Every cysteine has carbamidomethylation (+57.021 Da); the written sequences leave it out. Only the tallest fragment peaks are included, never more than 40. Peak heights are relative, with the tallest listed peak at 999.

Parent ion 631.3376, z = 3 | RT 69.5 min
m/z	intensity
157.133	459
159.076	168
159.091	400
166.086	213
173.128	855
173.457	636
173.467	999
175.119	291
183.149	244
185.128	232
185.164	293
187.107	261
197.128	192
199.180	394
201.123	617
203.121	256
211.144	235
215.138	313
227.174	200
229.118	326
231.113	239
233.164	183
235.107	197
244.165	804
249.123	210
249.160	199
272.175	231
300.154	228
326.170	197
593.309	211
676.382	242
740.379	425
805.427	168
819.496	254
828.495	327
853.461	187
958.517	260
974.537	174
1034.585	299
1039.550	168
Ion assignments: 593.31 [y(4)] | 740.38 [y(5) +F] | 853.46 [y(6) +I] | 1039.55 [b(10)] | 676.38 [y(5)-CH4SO] | 326.17 [b(3)-NH3] | 187.11 [a(2)] | 159.09 [Imm-W]
Likeliest peptide: VDKIDSPVNAIFWIM[Oxidation]K (uncertain, 60%) or anything else (uncertain, 40%)
Observed mass: 1890.991 Da

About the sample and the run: Digested with trypsin. Spectra from Orbitrap Fusion, fragmentation method HCD.